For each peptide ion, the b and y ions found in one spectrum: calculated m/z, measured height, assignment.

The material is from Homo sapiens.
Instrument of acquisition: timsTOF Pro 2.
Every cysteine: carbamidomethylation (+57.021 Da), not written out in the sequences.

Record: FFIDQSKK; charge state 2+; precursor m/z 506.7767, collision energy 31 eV
295.144 [50] <b2>
408.228 [53] <b3>
490.298 [53] <y4>
523.255 [57] <b4>
605.325 [100] <y5>
718.409 [76] <y6>
865.478 [45] <y7>
866.441 [21] <b7>

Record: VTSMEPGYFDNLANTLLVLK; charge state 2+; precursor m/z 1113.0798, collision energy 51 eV
260.197 [38] <y2>
359.265 [44] <y3>
548.238 [100] <b5>
585.433 [74] <y5>
686.481 [98] <y6>
702.313 [51] <b7>
800.524 [49] <y7>
865.376 [48] <b8>
871.561 [68] <y8>
1012.444 [45] <b9>
1098.688 [73] <y10>
1127.471 [21] <b10>
1213.715 [38] <y11>
1241.514 [44] <b11>
1360.783 [58] <y12>
1640.726 [9] <b15>
1677.921 [77] <y15>

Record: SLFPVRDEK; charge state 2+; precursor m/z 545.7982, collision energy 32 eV
276.155 [67] <y2>
547.283 [100] <y4>
646.352 [65] <y5>
743.405 [50] <y6>
890.473 [41] <y7>

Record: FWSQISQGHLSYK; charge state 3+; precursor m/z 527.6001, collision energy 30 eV
310.176 [36] <y2>
334.155 [39] <b2>
510.292 [19] <y4>
516.777 [33] <y9^2+>
549.246 [28] <b4>
624.323 [37] <y11^2+>
647.351 [20] <y5>
704.373 [28] <y6>
717.362 [39] <y12^2+>
832.431 [43] <y7>
919.463 [100] <y8>
1032.547 [36] <y9>
1071.501 [25] <b9>

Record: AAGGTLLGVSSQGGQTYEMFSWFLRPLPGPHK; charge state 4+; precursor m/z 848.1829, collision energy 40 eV
358.172 [80] <b5>
381.224 [42] <y3>
471.256 [52] <b6>
535.299 [32] <y5>
581.348 [61] <y10^2+>
584.340 [31] <b7>
641.362 [60] <b8>
674.388 [47] <y11^2+>
717.904 [47] <y12^2+>
740.430 [36] <b9>
745.436 [57] <y7>
791.438 [69] <y13^2+>
827.462 [38] <b10>
856.958 [100] <y14^2+>
901.537 [55] <y8>
921.480 [64] <y15^2+>
1003.011 [59] <y16^2+>
1014.621 [52] <y9>
1042.553 [19] <b12>
1053.535 [52] <y17^2+>
1117.564 [50] <y18^2+>
1146.075 [32] <y19^2+>
1156.596 [30] <b14>
1161.689 [66] <y10>
1174.586 [49] <y20^2+>
1238.615 [27] <y21^2+>
1282.131 [36] <y22^2+>
1284.654 [35] <b15>
1325.647 [38] <y23^2+>
1385.702 [37] <b16>

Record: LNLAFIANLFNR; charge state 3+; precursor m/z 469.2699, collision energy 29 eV
228.134 [41] <b2>
289.162 [48] <y2>
332.182 [56] <y5^2+>
341.218 [90] <b3>
412.255 [50] <b4>
436.230 [98] <y3>
549.314 [39] <y4>
559.324 [58] <b5>
663.357 [31] <y5>
734.394 [100] <y6>
847.478 [40] <y7>
857.488 [48] <b8>
970.572 [24] <b9>
994.547 [46] <y8>

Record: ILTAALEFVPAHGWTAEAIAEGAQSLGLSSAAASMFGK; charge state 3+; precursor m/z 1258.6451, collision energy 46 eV
470.297 [50] <b5>
569.275 [76] <y5>
583.381 [43] <b6>
640.312 [73] <y6>
663.840 [58] <y14^2+>
711.349 [67] <y7>
712.424 [77] <b7>
782.387 [61] <y8>
791.898 [92] <y17^2+>
869.419 [76] <y9>
891.938 [71] <y19^2+>
939.991 [82] <b18^2+>
956.451 [41] <y10>
958.561 [66] <b9>
983.999 [70] <y21^2+>
996.533 [90] <b19^2+>
1032.052 [100] <b20^2+>
1069.535 [62] <y11>
1096.573 [84] <b21^2+>
1126.556 [65] <y12>
1134.562 [68] <y24^2+>
1160.602 [87] <b23^2+>
1224.632 [52] <b24^2+>
1239.640 [36] <y13>
1268.148 [62] <b25^2+>
1324.642 [98] <y27^2+>
1326.672 [50] <y14>
1353.200 [63] <b27^2+>
1408.687 [60] <y29^2+>
1454.731 [33] <y15>
1582.789 [56] <y17>

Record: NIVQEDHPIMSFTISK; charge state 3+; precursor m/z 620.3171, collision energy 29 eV
682.377 [33] <y6>
702.845 [95] <y12^2+>
766.874 [100] <y13^2+>
816.409 [65] <y14^2+>
1023.554 [30] <y9>